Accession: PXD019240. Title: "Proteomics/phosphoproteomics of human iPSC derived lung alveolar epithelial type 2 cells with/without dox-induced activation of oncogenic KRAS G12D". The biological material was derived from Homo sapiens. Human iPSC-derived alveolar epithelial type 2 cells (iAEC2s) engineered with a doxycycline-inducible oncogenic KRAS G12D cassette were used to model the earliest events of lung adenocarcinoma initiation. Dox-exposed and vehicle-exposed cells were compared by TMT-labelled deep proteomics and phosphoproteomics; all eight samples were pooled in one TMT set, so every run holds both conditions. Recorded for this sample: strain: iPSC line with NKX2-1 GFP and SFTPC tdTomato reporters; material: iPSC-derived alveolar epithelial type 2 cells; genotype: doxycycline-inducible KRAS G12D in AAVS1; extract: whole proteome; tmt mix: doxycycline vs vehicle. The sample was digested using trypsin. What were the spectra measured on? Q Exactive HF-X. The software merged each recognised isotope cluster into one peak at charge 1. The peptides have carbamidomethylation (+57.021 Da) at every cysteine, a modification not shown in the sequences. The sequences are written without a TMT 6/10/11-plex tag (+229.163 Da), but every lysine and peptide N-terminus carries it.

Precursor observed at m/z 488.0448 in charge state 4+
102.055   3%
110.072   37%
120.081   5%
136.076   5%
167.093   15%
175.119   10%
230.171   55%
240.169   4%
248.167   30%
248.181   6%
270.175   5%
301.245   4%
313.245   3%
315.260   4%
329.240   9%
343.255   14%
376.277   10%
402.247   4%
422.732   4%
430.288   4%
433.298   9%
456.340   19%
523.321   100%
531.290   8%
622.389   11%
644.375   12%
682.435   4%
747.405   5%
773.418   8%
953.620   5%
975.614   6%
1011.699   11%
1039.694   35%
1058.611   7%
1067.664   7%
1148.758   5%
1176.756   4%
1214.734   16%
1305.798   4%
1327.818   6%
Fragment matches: 102.06 (Imm-E) | 110.07 (Imm-H) | 175.12 (y1) | 230.17 (tag ion) | 315.26 (a1) | 343.26 (b1) | 402.25 (y3) | 456.34 (b2) | 531.29 (y4) | 644.38 (y5) | 682.44 (b4) | 773.42 (y6) | 1011.70 (a5) | 1039.69 (b5) | 1148.76 (a6) | 1176.76 (b6) | 1305.80 (b7)
Proposed peptides:
* LLPEKHEIENLR (0.99)
PTMs: only the fixed ones
Monoisotopic mass: 1948.1511 Da
Share of listed intensity explained: 46%
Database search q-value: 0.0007
Protein: Inverted formin-2 (INF2, Q27J81)
Protein positions: 678-689